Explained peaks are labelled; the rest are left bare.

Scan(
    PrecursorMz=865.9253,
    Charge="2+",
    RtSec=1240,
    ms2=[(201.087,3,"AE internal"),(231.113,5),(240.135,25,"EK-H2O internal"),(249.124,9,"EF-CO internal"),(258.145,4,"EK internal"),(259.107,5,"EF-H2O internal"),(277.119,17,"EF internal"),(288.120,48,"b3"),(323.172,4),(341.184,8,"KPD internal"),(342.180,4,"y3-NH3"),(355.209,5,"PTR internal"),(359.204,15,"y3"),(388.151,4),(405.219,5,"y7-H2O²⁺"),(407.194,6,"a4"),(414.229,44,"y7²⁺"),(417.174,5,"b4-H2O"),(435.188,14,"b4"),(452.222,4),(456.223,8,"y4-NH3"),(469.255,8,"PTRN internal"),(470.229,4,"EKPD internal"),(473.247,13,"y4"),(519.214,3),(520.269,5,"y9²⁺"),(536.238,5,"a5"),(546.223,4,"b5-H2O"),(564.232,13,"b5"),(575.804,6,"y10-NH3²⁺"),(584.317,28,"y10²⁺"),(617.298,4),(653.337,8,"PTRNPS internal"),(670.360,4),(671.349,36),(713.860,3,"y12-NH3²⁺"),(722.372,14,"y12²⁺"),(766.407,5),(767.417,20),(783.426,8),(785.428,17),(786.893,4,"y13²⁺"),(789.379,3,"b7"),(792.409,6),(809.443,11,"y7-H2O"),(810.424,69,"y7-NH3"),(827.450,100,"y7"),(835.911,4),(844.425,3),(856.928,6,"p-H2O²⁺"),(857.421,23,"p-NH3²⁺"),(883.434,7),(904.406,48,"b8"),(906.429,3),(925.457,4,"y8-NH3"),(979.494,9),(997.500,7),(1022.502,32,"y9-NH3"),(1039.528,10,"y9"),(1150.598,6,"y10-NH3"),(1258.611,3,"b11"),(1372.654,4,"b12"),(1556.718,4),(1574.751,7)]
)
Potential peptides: {"SAEFEKPDPTRNPSR": "confident"}
Mass error: -1.3 ppm | Explained intensity: 80% | Protein match: Zinc finger CCHC domain-containing protein 17 (ZCCHC17, Q9NP64) | Residues: 170-184 | Taxon: Homo sapiens | Order taken from the database: S1-A2, P9-R11, P13-R15

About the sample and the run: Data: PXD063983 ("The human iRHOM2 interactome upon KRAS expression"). The biological source of the sample is Homo sapiens. Sample conditions: material: cells (anti-HA immunoprecipitate); genotype: HA-iRhom2 wild type; treatment: KRAS G12V expression; medium: DMEM high glucose with 10% FBS; extract: anti-HA pull-down, on-bead tryptic digest. The peptides come from proteins digested with trypsin. These are HCD spectra acquired on Q Exactive.